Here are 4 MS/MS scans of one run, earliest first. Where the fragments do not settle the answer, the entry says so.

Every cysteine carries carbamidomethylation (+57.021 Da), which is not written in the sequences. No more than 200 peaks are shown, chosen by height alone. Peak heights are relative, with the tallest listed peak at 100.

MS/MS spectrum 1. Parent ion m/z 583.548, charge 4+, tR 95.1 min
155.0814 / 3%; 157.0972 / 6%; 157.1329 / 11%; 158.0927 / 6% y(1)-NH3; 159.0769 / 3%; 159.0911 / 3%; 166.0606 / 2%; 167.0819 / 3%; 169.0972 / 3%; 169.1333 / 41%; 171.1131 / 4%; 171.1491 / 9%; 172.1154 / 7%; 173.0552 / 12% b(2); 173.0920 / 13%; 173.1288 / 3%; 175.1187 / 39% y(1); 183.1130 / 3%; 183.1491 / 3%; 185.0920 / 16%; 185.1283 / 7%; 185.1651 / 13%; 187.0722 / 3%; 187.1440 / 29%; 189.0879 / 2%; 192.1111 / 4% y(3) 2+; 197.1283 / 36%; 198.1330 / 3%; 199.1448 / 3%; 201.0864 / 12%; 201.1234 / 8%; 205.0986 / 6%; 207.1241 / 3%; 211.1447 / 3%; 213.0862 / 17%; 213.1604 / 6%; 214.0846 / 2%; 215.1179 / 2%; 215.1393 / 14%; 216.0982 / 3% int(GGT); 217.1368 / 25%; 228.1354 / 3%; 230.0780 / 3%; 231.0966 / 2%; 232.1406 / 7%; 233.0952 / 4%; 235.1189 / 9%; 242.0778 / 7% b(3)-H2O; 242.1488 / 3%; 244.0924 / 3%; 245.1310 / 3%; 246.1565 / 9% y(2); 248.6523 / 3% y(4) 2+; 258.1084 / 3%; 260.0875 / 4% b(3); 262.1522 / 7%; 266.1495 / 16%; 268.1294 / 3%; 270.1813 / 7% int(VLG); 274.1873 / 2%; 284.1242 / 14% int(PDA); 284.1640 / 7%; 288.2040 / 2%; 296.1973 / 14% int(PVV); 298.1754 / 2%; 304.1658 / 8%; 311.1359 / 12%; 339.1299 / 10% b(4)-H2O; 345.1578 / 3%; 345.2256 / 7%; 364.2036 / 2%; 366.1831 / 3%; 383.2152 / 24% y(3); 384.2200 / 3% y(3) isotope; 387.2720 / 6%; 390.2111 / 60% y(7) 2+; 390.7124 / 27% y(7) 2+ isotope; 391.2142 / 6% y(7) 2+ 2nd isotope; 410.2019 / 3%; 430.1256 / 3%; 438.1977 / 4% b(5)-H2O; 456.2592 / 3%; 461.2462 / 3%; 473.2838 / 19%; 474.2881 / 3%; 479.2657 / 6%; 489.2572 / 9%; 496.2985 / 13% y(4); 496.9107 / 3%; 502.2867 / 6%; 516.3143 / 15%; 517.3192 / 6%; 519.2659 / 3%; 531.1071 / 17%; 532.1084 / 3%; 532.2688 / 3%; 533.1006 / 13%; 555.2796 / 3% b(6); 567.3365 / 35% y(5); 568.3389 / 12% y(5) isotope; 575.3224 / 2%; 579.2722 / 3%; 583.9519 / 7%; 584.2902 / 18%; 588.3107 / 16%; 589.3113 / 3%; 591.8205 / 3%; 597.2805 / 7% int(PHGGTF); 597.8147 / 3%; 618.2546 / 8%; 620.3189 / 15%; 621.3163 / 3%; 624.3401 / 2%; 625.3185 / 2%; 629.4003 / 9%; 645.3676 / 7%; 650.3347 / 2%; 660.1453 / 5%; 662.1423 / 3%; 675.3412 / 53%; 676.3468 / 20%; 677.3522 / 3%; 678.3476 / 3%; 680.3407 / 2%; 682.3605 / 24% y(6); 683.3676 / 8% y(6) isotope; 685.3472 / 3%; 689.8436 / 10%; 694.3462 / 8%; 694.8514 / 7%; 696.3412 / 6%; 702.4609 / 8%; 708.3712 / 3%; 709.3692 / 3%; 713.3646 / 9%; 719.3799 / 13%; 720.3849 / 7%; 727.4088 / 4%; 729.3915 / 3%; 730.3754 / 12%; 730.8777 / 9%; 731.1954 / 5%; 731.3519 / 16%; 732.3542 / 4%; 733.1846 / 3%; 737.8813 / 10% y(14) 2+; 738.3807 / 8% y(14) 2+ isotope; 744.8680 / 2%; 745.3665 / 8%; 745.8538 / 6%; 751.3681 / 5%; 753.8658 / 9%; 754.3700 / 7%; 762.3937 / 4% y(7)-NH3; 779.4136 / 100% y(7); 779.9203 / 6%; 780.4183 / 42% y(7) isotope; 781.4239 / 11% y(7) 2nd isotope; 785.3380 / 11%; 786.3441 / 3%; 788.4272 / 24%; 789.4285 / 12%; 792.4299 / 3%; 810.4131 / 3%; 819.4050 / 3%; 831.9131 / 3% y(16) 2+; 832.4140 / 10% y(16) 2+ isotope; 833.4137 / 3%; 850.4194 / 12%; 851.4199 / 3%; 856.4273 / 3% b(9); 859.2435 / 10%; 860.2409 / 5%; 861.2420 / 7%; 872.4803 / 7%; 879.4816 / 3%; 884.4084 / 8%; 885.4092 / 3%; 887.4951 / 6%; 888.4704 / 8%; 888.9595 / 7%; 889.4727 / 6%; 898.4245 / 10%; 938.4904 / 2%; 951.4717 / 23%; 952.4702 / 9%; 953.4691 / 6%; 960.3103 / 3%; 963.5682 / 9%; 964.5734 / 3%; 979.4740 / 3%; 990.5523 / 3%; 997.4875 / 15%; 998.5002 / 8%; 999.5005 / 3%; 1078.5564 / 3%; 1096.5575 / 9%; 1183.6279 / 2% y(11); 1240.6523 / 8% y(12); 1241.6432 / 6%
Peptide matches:
1) GDSPVVLGMPHGGTFVPDAIHAR picked at isotope +1 - firm
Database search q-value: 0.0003

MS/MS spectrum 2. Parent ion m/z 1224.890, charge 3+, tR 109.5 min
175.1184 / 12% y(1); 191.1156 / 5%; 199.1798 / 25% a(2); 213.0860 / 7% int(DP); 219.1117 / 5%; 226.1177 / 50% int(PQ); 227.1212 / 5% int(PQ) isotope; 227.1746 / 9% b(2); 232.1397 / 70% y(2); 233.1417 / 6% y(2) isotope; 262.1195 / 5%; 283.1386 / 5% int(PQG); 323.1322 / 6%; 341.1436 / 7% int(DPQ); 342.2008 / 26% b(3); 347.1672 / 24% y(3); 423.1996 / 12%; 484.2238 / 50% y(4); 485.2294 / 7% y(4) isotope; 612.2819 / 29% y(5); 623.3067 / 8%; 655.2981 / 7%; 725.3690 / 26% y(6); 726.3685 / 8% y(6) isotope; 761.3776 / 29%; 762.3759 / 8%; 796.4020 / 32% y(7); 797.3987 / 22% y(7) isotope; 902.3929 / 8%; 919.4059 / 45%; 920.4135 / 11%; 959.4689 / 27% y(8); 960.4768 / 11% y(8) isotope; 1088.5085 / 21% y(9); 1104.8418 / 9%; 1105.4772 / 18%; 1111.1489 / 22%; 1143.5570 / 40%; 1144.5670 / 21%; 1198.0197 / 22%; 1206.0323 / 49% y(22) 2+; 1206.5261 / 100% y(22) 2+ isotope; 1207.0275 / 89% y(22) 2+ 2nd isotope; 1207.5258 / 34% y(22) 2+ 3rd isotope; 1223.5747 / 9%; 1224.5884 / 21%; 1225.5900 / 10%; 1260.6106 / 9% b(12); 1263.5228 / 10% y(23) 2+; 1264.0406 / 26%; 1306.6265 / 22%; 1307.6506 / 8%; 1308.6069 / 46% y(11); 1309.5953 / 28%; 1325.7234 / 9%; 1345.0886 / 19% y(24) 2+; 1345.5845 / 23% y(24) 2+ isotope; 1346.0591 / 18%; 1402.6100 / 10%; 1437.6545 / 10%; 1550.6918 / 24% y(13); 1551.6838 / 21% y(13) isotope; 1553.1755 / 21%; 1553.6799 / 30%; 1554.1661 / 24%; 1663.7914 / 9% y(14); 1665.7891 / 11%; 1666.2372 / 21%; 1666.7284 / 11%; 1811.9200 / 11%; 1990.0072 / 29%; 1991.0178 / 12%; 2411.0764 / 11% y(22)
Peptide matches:
1) ILDPQGGTSLYDPTCGSGGMLNQGYEYALQHDGR picked at isotope +2 - firm
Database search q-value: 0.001

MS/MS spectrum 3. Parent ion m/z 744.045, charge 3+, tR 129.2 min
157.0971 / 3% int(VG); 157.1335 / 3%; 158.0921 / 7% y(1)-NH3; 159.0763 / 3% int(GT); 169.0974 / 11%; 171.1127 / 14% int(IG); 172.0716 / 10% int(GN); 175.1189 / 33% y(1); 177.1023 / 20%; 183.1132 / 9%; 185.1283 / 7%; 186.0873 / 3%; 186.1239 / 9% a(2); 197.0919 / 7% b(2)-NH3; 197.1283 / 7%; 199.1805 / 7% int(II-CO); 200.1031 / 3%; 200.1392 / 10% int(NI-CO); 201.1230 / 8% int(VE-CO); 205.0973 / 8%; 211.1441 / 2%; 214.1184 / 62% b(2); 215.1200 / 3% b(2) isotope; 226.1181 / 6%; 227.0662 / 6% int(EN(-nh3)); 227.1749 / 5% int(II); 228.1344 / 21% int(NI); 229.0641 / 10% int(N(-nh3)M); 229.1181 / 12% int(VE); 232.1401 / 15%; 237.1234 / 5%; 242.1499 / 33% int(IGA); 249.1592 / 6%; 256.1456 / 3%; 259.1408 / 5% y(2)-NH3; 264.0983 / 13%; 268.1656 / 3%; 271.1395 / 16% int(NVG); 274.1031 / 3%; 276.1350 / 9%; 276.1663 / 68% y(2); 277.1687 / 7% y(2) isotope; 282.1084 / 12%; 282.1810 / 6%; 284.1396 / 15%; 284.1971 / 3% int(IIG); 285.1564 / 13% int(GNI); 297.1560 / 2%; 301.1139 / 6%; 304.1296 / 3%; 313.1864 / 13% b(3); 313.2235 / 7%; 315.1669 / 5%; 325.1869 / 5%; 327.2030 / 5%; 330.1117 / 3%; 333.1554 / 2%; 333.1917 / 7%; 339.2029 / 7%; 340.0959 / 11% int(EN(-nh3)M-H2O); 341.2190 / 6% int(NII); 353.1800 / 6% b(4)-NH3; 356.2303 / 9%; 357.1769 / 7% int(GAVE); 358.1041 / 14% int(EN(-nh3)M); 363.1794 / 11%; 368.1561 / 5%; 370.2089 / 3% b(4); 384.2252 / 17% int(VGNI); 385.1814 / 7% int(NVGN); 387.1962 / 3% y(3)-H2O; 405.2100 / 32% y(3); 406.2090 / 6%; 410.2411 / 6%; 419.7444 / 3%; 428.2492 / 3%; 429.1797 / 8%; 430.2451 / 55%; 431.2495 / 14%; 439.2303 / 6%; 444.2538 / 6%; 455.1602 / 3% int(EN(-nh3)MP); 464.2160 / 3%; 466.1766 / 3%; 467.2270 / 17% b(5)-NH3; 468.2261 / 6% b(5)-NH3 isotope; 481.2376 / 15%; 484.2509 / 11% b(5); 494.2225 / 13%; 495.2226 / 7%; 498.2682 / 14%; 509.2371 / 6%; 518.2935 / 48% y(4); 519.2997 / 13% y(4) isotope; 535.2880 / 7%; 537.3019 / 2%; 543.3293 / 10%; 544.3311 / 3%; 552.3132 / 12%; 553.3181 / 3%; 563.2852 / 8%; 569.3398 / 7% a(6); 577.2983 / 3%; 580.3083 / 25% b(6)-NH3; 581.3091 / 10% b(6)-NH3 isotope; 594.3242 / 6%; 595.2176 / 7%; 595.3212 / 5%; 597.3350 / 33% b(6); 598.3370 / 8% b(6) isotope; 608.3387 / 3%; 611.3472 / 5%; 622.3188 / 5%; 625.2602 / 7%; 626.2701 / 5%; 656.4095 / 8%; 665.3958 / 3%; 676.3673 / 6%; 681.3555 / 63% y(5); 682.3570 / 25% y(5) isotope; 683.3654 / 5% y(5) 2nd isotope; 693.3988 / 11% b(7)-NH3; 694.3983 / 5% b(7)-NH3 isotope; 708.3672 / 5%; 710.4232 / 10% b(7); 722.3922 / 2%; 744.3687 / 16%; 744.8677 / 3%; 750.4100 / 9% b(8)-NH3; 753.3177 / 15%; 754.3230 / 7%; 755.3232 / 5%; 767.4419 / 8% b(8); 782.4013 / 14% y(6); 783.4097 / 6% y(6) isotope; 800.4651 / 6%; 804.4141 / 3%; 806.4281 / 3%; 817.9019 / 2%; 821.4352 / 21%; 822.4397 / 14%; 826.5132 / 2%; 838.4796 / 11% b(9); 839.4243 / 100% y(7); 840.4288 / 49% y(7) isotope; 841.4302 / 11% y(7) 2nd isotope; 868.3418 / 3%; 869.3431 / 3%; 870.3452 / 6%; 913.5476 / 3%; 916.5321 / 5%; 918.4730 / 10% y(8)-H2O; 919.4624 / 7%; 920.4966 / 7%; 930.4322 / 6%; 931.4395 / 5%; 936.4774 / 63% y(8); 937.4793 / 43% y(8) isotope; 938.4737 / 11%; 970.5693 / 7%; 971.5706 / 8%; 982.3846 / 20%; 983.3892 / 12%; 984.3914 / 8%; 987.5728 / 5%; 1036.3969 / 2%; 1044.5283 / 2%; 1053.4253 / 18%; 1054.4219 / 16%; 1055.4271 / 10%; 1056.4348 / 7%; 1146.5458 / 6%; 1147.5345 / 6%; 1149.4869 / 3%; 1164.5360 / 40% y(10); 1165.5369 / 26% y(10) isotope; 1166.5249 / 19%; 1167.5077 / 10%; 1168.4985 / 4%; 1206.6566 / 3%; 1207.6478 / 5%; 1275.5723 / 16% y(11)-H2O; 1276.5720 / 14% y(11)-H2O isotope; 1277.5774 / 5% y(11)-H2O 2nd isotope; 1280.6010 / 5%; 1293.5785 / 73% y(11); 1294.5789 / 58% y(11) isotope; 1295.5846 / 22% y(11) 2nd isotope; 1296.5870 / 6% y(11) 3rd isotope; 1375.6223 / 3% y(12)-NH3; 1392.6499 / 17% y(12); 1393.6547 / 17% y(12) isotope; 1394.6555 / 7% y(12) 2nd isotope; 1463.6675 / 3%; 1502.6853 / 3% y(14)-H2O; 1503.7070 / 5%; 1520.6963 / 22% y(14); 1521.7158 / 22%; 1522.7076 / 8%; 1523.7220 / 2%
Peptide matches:
1) VNVGNIIGAVEN(-nh3)MPGTYLETR - fair

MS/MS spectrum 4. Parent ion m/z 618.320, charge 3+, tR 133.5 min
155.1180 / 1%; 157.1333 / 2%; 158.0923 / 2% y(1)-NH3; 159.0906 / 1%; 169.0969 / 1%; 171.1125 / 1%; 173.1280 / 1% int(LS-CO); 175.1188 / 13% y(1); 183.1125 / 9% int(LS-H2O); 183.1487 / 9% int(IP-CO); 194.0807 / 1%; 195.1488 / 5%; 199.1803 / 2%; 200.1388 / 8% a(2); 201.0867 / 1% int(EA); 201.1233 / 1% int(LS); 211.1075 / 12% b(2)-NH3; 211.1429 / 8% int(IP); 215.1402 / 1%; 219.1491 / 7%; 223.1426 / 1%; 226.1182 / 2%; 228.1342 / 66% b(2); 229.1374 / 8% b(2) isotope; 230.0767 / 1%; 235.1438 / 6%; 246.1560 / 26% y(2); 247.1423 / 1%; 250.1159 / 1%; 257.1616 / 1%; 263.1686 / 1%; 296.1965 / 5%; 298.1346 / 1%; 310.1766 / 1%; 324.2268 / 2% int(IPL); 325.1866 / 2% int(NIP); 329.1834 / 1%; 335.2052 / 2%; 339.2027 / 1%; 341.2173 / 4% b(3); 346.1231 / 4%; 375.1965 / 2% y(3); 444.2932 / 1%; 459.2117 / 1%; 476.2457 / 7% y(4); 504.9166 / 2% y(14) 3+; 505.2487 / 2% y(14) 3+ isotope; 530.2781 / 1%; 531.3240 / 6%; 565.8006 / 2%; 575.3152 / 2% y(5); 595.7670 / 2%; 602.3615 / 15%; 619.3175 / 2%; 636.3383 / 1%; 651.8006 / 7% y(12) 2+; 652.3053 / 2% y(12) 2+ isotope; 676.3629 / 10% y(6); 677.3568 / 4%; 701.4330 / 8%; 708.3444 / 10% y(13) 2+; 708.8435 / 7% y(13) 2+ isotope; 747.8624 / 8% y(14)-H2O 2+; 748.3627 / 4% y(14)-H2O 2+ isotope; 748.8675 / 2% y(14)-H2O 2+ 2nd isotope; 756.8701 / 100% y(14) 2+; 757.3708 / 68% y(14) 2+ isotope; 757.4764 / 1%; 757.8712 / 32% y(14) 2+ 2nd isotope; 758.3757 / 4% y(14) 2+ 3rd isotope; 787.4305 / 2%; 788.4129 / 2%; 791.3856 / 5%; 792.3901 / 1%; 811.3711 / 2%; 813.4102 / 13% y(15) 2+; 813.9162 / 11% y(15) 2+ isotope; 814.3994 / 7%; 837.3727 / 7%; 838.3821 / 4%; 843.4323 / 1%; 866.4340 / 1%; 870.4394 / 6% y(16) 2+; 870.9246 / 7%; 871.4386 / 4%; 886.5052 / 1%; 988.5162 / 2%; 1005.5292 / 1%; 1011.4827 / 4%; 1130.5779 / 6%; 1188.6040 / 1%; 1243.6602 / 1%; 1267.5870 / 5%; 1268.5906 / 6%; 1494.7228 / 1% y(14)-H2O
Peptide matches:
1) LNIPLLSSAMDTVTEAR with a sodium ion in place of a proton (+21.982 Da) (unlocalised) - good

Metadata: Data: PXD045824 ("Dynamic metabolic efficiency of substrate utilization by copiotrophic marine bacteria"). Species in the dataset: Alteromonas macleodii and Ruegeria pomeroyi DSS-3. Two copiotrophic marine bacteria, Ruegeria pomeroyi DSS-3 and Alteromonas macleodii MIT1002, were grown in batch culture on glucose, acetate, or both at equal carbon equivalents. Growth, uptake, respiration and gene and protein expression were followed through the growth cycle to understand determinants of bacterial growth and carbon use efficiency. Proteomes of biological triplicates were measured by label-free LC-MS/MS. Conditions of this sample: strain: DSS-3; material: cells; medium: acetate. Proteins were digested with trypsin. Tandem mass spectra were obtained on Orbitrap Fusion.